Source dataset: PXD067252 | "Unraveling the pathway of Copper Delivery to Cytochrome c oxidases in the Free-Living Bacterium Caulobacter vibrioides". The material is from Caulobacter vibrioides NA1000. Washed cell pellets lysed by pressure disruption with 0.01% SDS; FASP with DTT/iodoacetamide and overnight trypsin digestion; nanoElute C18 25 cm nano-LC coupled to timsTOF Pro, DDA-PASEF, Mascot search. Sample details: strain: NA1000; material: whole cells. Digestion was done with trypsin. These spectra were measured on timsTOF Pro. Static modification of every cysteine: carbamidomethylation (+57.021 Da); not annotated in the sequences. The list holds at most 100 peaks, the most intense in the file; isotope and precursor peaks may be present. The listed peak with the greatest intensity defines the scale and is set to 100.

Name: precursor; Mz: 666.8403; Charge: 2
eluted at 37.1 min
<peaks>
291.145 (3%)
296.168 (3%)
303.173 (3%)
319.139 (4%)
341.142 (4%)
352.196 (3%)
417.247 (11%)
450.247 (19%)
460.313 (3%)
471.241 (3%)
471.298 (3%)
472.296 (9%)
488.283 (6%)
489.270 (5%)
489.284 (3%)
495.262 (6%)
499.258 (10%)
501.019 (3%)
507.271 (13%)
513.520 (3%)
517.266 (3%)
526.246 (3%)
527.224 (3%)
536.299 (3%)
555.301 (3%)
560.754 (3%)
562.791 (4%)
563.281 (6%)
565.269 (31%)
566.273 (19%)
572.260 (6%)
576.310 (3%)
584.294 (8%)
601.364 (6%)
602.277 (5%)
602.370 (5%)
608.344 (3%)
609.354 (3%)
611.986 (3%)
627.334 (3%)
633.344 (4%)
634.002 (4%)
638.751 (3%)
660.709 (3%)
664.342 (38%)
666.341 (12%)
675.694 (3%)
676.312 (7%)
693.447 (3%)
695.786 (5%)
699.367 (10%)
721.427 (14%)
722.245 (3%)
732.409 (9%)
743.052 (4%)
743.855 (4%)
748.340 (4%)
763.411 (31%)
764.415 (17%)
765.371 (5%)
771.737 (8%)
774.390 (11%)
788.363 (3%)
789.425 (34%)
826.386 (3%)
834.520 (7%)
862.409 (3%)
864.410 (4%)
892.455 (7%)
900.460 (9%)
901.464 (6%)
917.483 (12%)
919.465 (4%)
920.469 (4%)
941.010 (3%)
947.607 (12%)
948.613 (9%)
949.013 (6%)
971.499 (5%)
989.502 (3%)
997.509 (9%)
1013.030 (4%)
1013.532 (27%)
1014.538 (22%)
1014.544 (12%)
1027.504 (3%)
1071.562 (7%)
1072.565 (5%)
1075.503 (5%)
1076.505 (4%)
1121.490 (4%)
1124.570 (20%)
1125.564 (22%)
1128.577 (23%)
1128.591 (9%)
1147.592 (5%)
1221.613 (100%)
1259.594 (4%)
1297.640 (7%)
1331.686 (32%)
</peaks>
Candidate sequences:
1. GFGGPQGMLAIER - toss-up
2. GFGGPQGMIAIER - toss-up
These differ only by I and L, which have the same mass.
Neutral mass: 1331.666 Da
Peak labels for the leading candidate: 789.43 (y7), 1128.58 (y11), 450.25 (y8-H2O(2+)), 917.48 (y8), 417.25 (y3), 499.26 (y9-NH3(2+)), 732.41 (y6), 900.46 (y8-NH3), 997.51 (y9-NH3), 1071.56 (y10), 488.28 (y4), 601.36 (y5), 901.46 (y8-NH3 iso1), 1072.57 (y10 iso1), 319.14 (b4), 291.15 (a4), 526.25 (b6-H2O), 527.22 (b6-NH3), 489.28 (y4 iso1)
Probably mixed in: KQLTHLLIYNNGEHPHQAQNPEVVDFAGR/5 at m/z 665.94, with 565.27 (y5), 664.34 (y6), 763.41 (y7), 834.52 (b7), 892.46 (y8), 947.61 (b8), 989.50 (y9)